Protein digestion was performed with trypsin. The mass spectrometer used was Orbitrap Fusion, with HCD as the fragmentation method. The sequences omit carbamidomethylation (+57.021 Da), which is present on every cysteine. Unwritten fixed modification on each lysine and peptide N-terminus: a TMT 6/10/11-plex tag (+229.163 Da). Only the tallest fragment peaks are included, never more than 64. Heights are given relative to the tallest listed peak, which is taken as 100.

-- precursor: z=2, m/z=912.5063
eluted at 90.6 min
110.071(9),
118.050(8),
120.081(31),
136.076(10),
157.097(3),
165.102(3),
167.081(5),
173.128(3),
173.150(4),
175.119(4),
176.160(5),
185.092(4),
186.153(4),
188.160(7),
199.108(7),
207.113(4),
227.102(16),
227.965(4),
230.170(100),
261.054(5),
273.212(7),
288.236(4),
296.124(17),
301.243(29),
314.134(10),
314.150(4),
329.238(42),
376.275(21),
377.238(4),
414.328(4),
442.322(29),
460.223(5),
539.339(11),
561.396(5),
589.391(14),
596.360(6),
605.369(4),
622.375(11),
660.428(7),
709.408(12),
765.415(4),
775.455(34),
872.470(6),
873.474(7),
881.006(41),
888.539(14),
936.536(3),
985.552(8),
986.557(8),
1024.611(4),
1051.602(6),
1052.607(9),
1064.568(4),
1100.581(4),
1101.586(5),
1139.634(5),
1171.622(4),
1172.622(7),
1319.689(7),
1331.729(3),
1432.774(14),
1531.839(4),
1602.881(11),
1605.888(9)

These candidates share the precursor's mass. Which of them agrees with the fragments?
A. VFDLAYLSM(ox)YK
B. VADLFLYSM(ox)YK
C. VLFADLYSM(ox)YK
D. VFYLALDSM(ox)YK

C. A count of matched b and y ions gives 5 for A, 6 for B, 9 for C and 4 for D.

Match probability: 0.99
Ion assignments:
120.081,Imm-F
136.076,Imm-Y
230.170,whole tag
301.243,a1
329.238,b1
376.275,y1
414.328,a2
442.322,b2
460.223,y5-NH3^2
539.339,y2
561.396,a3
589.391,b3
622.375,y3-CH4SO
660.428,b4
709.408,y4-CH4SO
775.455,b5
872.470,y5-CH4SO
888.539,b6
985.552,y6-CH4SO
986.557,y6-CH4SO M+1
1051.602,b7
1100.581,y7-CH4SO
1101.586,y7-CH4SO M+1
1171.622,y8-CH4SO